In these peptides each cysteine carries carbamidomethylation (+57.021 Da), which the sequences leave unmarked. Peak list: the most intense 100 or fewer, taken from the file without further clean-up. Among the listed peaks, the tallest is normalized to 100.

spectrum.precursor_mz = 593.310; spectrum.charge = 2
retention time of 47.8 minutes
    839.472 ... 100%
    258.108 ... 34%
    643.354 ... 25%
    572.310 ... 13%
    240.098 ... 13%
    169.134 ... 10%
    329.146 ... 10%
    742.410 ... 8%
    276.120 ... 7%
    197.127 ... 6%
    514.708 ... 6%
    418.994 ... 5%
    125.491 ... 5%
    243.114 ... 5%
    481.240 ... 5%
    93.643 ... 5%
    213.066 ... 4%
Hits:
  SSTAPVASPNVR [high]
PTMs: none; Formula: C49H84N16O18; Intensity explained: 82%; Bond coverage: 5 of 11; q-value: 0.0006; From protein: Pyruvate carboxylase, mitochondrial (Pc, P52873); Species: Rattus norvegicus; Order taken from the database: S1-T3, S8-R12
Peak identities: 169.134 [internal-PV-CO] | 197.127 [internal-PV] | 258.108 [b3-H2O] | 276.120 [b3] | 329.146 [b4-H2O] | 572.310 [y5] | 643.354 [y6] | 742.410 [y7] | 839.472 [y8]

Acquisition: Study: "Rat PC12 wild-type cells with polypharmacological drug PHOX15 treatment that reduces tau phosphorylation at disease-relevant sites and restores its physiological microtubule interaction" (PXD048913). The sample analysed here came from Rattus norvegicus. Proteolysis was carried out with trypsin. Spectra were acquired on Q Exactive.